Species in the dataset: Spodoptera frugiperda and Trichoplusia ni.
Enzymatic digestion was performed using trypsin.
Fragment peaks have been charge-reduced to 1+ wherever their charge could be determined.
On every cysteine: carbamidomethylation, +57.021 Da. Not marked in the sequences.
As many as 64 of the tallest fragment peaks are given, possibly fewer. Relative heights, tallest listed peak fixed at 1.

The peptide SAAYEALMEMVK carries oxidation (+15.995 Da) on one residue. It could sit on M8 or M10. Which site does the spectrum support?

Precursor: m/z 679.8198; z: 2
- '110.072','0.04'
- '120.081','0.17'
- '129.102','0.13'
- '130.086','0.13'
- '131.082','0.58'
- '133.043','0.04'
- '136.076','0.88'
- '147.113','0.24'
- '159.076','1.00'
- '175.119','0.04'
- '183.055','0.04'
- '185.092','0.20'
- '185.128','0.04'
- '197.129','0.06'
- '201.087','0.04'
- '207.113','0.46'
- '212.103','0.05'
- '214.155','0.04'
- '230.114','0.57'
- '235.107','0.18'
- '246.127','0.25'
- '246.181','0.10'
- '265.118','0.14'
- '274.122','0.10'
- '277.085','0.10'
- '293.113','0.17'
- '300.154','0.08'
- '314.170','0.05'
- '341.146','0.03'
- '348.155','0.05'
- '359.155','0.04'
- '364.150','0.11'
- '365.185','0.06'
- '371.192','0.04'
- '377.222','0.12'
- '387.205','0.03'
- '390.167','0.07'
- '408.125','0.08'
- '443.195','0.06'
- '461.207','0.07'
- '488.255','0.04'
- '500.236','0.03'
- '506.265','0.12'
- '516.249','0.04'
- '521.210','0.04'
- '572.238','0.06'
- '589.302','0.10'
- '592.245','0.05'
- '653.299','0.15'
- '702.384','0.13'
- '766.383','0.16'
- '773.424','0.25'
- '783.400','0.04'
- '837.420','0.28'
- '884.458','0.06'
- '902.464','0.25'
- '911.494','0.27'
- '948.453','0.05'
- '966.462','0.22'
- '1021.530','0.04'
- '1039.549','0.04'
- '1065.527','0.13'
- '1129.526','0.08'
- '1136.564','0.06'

The location is M8: SAAYEALM(+15.99)EMVK. Modification at M8 explains y3 at 377.222 and y4 at 506.265; modification at M10 does not.

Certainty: secure
Ion assignments: 129.102 (y1-H2O), 130.086 (y1-NH3), 131.082 (a2), 136.076 (immonium Y), 147.113 (y1), 159.076 (b2), 185.128 (int(AL)), 201.087 (int(EA)), 207.113 (int(AY-CO)), 212.103 (b3-H2O), 230.114 (b3), 235.107 (int(AY)), 246.181 (y2), 265.118 (int(YE-CO)), 277.085 (int(M(+15.99)E)), 293.113 (int(YE)), 314.170 (int(EAL)), 364.150 (int(AYE)), 377.222 (y3), 390.167 (int(LM(+15.99)E)), 408.125 (int(M(+15.99)EM)), 461.207 (int(EALM(+15.99))), 488.255 (y4-H2O), 506.265 (y4), 521.210 (int(LM(+15.99)EM)), 589.302 (y5-CH4SO), 653.299 (y5), 702.384 (y6-CH4SO), 766.383 (y6), 773.424 (y7-CH4SO), 837.420 (y7), 902.464 (y8-CH4SO), 948.453 (y8-H2O), 966.462 (y8), 1065.527 (y9-CH4SO), 1129.526 (y9), 1136.564 (y10-CH4SO)